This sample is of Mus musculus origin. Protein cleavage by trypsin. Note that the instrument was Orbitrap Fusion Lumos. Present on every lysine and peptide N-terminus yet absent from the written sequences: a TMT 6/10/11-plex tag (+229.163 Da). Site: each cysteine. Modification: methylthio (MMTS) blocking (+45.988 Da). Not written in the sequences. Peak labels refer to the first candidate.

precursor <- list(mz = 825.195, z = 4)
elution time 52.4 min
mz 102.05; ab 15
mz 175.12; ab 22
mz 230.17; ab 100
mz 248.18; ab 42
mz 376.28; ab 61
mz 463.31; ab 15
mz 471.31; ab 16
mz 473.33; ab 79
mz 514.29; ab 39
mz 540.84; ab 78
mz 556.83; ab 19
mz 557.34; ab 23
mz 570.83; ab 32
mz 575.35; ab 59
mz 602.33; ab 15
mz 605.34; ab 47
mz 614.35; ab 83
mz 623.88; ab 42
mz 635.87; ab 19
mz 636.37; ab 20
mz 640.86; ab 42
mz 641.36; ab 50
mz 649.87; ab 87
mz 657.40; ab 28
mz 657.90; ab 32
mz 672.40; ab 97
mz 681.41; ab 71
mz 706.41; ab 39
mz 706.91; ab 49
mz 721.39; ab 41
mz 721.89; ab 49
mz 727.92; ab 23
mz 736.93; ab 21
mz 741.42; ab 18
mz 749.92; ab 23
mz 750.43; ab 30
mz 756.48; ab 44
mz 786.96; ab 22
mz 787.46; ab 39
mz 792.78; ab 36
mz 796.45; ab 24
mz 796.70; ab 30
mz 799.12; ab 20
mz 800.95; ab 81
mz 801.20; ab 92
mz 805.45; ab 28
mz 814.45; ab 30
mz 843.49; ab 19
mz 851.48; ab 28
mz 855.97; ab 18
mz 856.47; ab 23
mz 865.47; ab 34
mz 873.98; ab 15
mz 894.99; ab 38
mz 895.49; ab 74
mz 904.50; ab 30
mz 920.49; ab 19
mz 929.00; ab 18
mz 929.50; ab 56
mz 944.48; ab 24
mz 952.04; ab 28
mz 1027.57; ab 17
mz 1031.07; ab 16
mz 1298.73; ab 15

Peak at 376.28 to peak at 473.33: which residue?
The interval measures 97.05 and matches proline (P), residue mass 97.05.

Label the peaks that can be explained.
{"y1 +K": 376.28, "y2 +P": 473.33, "y5 +PSV": 756.48, "y8²⁺ +PAR": 540.84, "y11²⁺ +PPS(ph)": 721.39, "b5": 843.49, "b7 +PS": 1027.57, "b7²⁺": 514.29, "b8²⁺ +L": 570.83, "b9²⁺ +S": 614.35, "b10 +A": 1298.73, "b10²⁺": 649.87, "b11²⁺ +L": 706.41, "b12²⁺ +S": 749.92, "b13²⁺ +E": 814.45, "b15²⁺ +TQ": 929.00, "y9-H3PO4²⁺": 575.35, "y10-H3PO4²⁺": 623.88, "y11-H3PO4²⁺": 672.40, "y13-H3PO4²⁺": 786.96, "y14-H3PO4²⁺": 851.48, "y15-H3PO4²⁺": 894.99, "b9-H2O²⁺": 605.34, "b10-H2O²⁺": 640.86, "b13-H2O²⁺": 805.45, "b14-H2O²⁺": 855.97, "b15-NH3²⁺": 920.49, "Imm-E": 102.05, "whole tag": 230.17, "b10-H2O²⁺ M+1": 641.36, "b11²⁺ M+1": 706.91, "y11²⁺ M+1": 721.89, "b12²⁺ M+1": 750.43, "y13-H3PO4²⁺ M+1": 787.46, "b14-H2O²⁺ M+1": 856.47, "y15-H3PO4²⁺ M+1": 895.49}

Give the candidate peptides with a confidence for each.
RLQESPSLSALSETQPPS(ph)PARPSVPK - 0.98

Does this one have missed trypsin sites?
1 found, after R1.

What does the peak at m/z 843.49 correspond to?
m/z 843.49 is assigned as b5, that is, the first 5 residues (RLQES), charge 1+.

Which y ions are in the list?
y1, y2, y5, y8 and y11.